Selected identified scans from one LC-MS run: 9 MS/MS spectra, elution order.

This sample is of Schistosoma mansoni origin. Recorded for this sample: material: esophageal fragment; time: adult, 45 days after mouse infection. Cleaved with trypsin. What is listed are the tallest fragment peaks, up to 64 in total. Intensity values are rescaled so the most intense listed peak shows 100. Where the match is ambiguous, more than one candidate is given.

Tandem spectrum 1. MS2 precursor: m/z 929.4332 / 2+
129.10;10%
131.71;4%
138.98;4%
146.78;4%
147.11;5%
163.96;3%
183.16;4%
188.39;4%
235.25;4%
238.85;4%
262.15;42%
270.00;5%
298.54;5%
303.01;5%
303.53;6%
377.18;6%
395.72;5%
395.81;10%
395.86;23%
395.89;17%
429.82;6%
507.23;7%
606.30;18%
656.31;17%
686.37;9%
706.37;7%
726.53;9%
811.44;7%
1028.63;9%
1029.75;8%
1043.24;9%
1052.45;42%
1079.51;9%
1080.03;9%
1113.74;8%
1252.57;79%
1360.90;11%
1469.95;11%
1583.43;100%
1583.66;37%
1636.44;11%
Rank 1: GPGASHVTVHSGDAAHDSR (high)
Peak annotations: y2 (262.15), y3 (377.18), b6 (507.23), b7 (606.30), y6 (656.31), y10 (1052.45), y12 (1252.57)

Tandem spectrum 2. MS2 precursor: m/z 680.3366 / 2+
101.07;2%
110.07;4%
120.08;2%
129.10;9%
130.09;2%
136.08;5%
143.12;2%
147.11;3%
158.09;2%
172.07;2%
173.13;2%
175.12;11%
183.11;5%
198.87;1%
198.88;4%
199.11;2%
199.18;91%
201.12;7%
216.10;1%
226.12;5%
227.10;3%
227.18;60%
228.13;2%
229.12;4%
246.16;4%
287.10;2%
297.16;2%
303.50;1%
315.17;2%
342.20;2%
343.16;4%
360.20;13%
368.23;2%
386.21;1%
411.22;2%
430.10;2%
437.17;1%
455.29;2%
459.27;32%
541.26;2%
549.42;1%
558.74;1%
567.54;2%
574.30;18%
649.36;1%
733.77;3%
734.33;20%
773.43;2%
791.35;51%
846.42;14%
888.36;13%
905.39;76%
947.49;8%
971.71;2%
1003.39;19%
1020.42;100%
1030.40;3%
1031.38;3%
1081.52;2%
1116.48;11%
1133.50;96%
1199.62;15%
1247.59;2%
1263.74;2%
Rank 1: ILLDNGC[+57.0215]DVNAR (very high)
Peak annotations: y1-NH3 (158.09), NG internal (172.07), y1 (175.12), a2 (199.18), LD-CO internal (201.12), b2 (227.18), LD internal (229.12), y2 (246.16), DNG internal (287.10), LLD internal (342.20), LDN internal (343.16), y3 (360.20), b4 (455.29), y4 (459.27), y10-NH3^2+ (558.74), y5 (574.30), y6 (734.33), y7 (791.35), y8-NH3 (888.36), y8 (905.39), y9-NH3 (1003.39), y9 (1020.42), y10-NH3 (1116.48), y10 (1133.50)

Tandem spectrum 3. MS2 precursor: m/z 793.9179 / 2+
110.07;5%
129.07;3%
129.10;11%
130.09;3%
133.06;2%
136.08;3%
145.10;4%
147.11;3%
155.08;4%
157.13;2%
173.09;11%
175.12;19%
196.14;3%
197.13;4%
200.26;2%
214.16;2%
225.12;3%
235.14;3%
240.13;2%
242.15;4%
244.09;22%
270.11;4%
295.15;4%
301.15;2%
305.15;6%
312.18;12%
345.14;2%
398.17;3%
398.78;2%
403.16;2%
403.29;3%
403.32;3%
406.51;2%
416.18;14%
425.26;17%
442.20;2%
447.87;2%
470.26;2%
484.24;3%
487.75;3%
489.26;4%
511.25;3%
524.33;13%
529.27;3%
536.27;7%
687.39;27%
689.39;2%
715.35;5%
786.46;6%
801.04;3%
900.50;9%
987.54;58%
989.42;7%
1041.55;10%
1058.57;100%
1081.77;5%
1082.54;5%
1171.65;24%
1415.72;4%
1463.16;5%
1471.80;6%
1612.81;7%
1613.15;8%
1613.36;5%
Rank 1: ATDQLASNVYVLHR (very high)
Peak annotations: immonium H (110.07), immonium Y (136.08), a2 (145.10), b2-H2O (155.08), b2 (173.09), y1 (175.12), QL-CO internal (214.16), QL internal (242.15), DQ internal (244.09), b3-H2O (270.11), y2-NH3 (295.15), SNV internal (301.15), y2 (312.18), TDQ internal (345.14), b4-H2O (398.17), b4 (416.18), y3 (425.26), b5-H2O (511.25), y4 (524.33), b5 (529.27), y5 (687.39), y6 (786.46), y7 (900.50), y8 (987.54), y9-NH3 (1041.55), y9 (1058.57), y10 (1171.65)

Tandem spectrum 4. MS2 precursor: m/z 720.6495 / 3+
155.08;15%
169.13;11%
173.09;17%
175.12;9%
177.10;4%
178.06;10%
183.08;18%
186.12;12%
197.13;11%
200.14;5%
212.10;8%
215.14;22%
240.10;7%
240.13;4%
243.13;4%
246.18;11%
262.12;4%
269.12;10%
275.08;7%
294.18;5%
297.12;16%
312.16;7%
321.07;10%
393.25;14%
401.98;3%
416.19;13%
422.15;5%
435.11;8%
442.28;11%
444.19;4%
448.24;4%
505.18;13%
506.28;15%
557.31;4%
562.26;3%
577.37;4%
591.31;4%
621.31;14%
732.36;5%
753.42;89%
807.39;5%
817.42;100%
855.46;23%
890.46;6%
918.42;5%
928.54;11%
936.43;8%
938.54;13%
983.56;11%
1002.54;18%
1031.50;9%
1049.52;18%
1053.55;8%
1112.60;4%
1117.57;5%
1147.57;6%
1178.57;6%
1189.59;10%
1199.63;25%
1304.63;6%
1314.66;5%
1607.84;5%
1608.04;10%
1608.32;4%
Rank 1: EAGGFC[+57.0215]C[+57.0215]NFDGKPVDLM[+15.9949]AR (high)
Peak annotations: a2 (173.09), y1 (175.12), b2-H2O (183.08), b3-H2O (240.10), GGF internal (262.12), b4-H2O (297.12), PVD internal (312.16), C[+57.0215]NF internal (422.15), C[+57.0215]C[+57.0215]N internal (435.11), y4-CH4SO (442.28), b5-H2O (444.19), y4 (506.28), y5-CH4SO (557.31), y5 (621.31), y7-CH4SO (753.42), y7 (817.42), y9-CH4SO (938.54), y9 (1002.54), y10 (1117.57)

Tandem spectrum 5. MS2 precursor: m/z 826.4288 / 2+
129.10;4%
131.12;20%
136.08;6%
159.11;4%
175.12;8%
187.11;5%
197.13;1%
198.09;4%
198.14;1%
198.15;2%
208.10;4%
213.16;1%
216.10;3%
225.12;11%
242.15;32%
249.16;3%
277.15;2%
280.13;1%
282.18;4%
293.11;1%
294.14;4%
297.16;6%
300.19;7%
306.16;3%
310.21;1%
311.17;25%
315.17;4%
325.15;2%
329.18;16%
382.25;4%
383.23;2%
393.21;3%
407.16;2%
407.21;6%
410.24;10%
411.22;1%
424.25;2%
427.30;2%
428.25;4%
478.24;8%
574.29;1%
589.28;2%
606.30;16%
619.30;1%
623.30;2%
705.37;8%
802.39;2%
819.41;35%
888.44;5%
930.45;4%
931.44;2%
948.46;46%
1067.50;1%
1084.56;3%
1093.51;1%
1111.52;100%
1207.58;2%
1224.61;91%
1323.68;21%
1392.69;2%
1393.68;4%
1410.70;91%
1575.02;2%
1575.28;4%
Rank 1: LQSVLYENVQATMR (very high)
Peak annotations: immonium Y (136.08), SV-CO internal (159.11), y1 (175.12), SV internal (187.11), QS-H2O internal (198.09), VL internal (213.16), QS internal (216.10), b2-NH3 (225.12), b2 (242.15), LY-CO internal (249.16), LY internal (277.15), SVL-H2O internal (282.18), YE internal (293.11), QSV-H2O internal (297.16), SVL internal (300.19), y2 (306.16), b3-H2O (311.17), QSV internal (315.17), b3 (329.18), YEN internal (407.16), y3 (407.21), b4-H2O (410.24), b4-NH3 (411.22), b4 (428.25), y4 (478.24), y5-NH3 (589.28), y5 (606.30), y6 (705.37), y7-NH3 (802.39), y7 (819.41), b8-NH3 (930.45), y8 (948.46), y9-H2O (1093.51), y9 (1111.52), y10-NH3 (1207.58), y10 (1224.61), y11 (1323.68), y12-H2O (1392.69), y12-NH3 (1393.68), y12 (1410.70)

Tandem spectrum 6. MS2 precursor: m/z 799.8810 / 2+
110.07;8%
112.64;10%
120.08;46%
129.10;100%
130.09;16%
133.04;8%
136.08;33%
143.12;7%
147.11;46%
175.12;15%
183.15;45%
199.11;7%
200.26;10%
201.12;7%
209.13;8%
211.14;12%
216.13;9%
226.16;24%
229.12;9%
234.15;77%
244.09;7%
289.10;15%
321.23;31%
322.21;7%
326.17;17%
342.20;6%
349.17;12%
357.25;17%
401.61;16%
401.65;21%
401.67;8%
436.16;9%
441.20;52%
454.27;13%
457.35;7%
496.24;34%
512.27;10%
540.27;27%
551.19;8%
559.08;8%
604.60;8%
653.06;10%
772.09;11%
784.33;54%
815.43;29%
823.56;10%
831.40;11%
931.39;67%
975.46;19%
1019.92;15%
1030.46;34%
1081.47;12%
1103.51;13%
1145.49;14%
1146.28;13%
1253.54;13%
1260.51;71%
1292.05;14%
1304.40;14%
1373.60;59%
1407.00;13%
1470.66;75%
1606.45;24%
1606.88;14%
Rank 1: KPLDDVFC[+57.0215]QFDSK (very high)
Peak annotations: immonium F (120.08), y1-H2O (129.10), y1-NH3 (130.09), immonium C(cam) (133.04), y1 (147.11), PL-CO internal (183.15), LD-CO internal (201.12), b2-NH3 (209.13), PL internal (211.14), y2-H2O (216.13), b2 (226.16), LD internal (229.12), y2 (234.15), C[+57.0215]Q internal (289.10), b3-H2O (321.23), b3-NH3 (322.21), b6-NH3^2+ (326.17), y3 (349.17), FC[+57.0215]Q internal (436.16), PLDD internal (441.20), b4 (454.27), y4 (496.24), PLDDV internal (540.27), C[+57.0215]QFD internal (551.19), y6 (784.33), b7 (815.43), y7 (931.39), b8 (975.46), y8 (1030.46), b9 (1103.51), y9 (1145.49), y10 (1260.51), y11 (1373.60), y12 (1470.66)

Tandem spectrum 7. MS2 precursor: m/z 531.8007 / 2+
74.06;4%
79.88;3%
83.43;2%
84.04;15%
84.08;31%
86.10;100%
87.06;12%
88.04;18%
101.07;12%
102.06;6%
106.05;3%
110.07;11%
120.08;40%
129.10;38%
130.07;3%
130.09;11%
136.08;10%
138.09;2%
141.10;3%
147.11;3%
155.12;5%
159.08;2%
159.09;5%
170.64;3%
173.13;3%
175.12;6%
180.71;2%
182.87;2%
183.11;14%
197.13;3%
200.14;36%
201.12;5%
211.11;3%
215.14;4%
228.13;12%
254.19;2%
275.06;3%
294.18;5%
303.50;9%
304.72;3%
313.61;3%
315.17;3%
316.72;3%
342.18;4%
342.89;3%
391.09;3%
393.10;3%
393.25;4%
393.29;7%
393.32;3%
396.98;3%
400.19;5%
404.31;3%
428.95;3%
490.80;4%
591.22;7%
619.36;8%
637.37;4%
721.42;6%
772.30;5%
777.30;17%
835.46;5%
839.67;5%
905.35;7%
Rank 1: NLNLNSLFK (high)
Peak annotations: immonium K-NH3 (84.08), immonium L/I (86.10), a1 (87.06), immonium F (120.08), y1-H2O (129.10), y1-NH3 (130.09), y1 (147.11), SL-CO internal (173.13), SL-H2O internal (183.11), a2 (200.14), SL internal (201.12), b2-NH3 (211.11), b2 (228.13), y2 (294.18), LNS internal (315.17), b3 (342.18), y6 (721.42), y7 (835.46)

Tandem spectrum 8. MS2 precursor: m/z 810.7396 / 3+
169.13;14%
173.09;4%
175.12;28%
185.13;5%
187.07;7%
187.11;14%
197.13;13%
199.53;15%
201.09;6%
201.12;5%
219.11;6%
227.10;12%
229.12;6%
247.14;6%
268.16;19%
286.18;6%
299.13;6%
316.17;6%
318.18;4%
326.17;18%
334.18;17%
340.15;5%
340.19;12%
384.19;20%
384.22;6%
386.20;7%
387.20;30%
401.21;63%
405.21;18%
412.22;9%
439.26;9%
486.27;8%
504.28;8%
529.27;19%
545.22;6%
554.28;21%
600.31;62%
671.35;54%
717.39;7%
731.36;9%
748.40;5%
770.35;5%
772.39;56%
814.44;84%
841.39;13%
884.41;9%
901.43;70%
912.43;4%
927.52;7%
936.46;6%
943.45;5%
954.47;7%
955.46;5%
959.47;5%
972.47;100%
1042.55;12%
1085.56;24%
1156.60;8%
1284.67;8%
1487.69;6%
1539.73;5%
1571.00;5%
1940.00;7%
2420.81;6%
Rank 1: VSVFAPVELDSEALAETAAQPER picked at isotope +1 (high)
Peak annotations: PV-CO internal (169.13), TA internal (173.09), y1 (175.12), AL internal (185.13), b2 (187.11), PV internal (197.13), EA internal (201.09), VE-CO internal (201.12), FA internal (219.11), PE internal (227.10), VE internal (229.12), VF internal (247.14), b3-H2O (268.16), b3 (286.18), FAP internal (316.17), VFA internal (318.18), PVE internal (326.17), SVF internal (334.18), y3-NH3 (384.19), y3 (401.21), SVFA internal (405.21), PVEL internal (439.26), b5-H2O (486.27), b5 (504.28), y4 (529.27), PVELD internal (554.28), y5 (600.31), y6 (671.35), y7 (772.39), y8-NH3 (884.41), y8 (901.43), y9 (972.47), y10 (1085.56), y11 (1156.60), y14 (1487.69)

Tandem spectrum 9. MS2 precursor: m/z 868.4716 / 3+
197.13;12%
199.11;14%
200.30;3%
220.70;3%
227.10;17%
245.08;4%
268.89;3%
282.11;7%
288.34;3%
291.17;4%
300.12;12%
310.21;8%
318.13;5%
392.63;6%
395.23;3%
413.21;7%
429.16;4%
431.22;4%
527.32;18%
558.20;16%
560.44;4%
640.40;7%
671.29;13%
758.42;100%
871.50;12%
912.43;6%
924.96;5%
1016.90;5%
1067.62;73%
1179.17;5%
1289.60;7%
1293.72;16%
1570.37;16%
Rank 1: [-17.0265]-QTTDELLKDLGLPEPVLPQASSIR (high)
Peak annotations: PV internal (197.13), PE-CO internal (199.11), PE internal (227.10), DE internal (245.08), TTD-H2O internal (300.12), PVL internal (310.21), TTD internal (318.13), b4 (429.16), b5 (558.20), b6 (671.29), y7 (758.42), y8 (871.50), y10 (1067.62), y12 (1293.72)